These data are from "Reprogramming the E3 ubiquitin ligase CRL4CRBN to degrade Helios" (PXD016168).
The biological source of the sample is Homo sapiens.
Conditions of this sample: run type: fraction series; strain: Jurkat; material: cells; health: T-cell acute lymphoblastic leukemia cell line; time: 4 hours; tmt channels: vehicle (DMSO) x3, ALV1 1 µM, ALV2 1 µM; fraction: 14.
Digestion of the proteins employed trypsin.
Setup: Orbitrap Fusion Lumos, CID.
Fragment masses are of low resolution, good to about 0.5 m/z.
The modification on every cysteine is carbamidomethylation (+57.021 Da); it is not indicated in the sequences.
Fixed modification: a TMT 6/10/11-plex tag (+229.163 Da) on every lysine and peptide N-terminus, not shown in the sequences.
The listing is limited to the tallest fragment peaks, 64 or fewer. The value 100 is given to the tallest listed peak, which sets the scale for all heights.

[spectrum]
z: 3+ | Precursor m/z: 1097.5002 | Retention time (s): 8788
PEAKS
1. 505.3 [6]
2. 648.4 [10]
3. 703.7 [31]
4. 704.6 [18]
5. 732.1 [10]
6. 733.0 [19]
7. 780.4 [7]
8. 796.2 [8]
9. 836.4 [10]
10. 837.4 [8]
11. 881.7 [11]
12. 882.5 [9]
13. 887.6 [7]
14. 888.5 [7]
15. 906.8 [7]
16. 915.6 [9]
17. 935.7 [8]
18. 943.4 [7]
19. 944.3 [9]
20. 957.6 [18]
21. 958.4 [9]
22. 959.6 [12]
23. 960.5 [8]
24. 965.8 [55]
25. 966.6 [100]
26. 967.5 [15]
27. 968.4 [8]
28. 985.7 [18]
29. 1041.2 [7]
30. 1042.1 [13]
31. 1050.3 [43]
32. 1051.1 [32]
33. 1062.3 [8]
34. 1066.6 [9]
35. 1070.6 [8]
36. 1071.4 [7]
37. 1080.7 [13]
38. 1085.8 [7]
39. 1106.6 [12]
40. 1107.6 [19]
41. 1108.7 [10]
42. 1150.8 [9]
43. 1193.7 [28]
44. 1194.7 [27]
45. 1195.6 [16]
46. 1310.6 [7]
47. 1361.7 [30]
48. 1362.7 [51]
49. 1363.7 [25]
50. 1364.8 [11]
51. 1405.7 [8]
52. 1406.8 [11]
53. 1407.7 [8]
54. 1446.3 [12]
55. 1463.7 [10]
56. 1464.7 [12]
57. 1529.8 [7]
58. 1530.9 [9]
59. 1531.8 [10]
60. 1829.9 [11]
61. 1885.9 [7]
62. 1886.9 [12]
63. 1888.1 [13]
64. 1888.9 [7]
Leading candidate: GAINMGDAFSPAPAGNQGPPPM(ox)MGMNMNNR (confidence 70%); or GAINMGDAFSPAPAGNQGPPPMM(ox)GMNMNNR (confidence 15%); or another sequence or form (confidence 15%)
Source protein: Paraspeckle component 1 (PSPC1, Q8WXF1); Position in protein: 400-429
Matched peaks for the first candidate: {"y5+": 648.4, "y7+": 836.4, "y12+": 1405.7, "y12++": 703.7, "y13++": 732.1, "y14++": 796.2, "y16++": 881.7, "y18++": 965.8, "b7+": 888.5, "b8+": 959.6, "b9+": 1106.6, "b10+": 1193.7, "b12+": 1361.7, "b14+": 1529.8, "b18+": 1885.9, "b18++": 943.4, "b8+ isotope": 960.5}